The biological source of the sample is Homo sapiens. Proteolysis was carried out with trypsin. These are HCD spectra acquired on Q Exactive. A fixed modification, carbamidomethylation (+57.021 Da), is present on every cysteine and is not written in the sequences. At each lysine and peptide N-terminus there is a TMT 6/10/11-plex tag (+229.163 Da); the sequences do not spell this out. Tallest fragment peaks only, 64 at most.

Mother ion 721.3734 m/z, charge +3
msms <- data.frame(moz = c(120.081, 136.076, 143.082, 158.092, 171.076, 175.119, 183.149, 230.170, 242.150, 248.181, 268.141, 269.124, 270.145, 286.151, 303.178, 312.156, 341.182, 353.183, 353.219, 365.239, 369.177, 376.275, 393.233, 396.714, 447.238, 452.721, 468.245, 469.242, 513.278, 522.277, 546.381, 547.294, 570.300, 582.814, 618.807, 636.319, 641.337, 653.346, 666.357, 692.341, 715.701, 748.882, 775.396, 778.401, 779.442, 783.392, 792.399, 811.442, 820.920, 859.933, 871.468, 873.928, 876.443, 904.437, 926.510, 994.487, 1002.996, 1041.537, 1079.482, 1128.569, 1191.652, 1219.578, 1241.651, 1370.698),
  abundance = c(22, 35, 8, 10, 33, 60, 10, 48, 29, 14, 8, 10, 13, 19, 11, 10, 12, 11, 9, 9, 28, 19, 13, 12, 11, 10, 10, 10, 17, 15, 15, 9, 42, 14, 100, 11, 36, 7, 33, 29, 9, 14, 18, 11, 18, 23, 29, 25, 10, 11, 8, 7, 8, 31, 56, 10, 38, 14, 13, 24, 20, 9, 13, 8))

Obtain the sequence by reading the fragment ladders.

Given a precursor m/z of 721.3734 and a charge of 3+, the neutral mass equals 2161.098 Da.

Reading the y ions from the C-terminus, with water plus a proton (19.018) as the start:
y1 175.119: +156.101 = R
y2 303.178: +128.059 = Q
y? 666.357: +363.179 = a gap (residues unknown)
y? 779.442: +113.085 = L/I
y? 926.510: +147.068 = F
y? 1041.537: +115.027 = D
y? 1128.569: +87.032 = S
y? 1241.651: +113.082 = L/I
y? 1370.698: +129.047 = E
Step from the final y ion to the whole peptide (MH+): 791.41 = a gap (residues unknown)

With a proton (1.007) as the starting point, the b ladder from the N-terminus reads:
b1 393.233: +392.226 = Y with the terminal +229.16
b2 522.277: +129.044 = E
b? 636.319: +114.042 = perhaps N, or G + G

Joining the ladders at b 636.319 and y 1370.698: 156.10 = R

The steps fix YE[114.042]RELSDFL[363.179]QR, where a mass stands for residues that they leave open. L stands for leucine or isoleucine, which have the same mass.

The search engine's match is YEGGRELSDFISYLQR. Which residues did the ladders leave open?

The gap of 114.042 is GG, calculated 114.043.
The gap of 363.179 is SYL, calculated 363.179.
Whole peptide: calculated 2161.101 Da, measured 2161.098.

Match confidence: high, 99%
Fragment matches: {"immonium F": 120.08, "immonium Y": 136.08, "y1-NH3": 158.09, "y1": 175.12, "cleaved tag": 230.17, "internal-LQ": 242.15, "y2-NH3": 286.15, "y2": 303.18, "a1": 365.24, "b1": 393.23, "b5²⁺": 396.71, "b6-NH3²⁺": 452.72, "b2": 522.28, "b9²⁺": 618.81, "b4": 636.32, "y5": 666.36, "b10²⁺": 692.34, "parent-NH3³⁺": 715.70, "b11²⁺": 748.88, "b5-NH3": 775.40, "y6": 779.44, "b12-H2O²⁺": 783.39, "b12²⁺": 792.40, "y14²⁺": 820.92, "b13²⁺": 873.93, "y15-H2O²⁺": 876.44, "b6-NH3": 904.44, "y7": 926.51, "y8": 1041.54, "y9": 1128.57, "b9-NH3": 1219.58, "y10": 1241.65, "y11": 1370.70}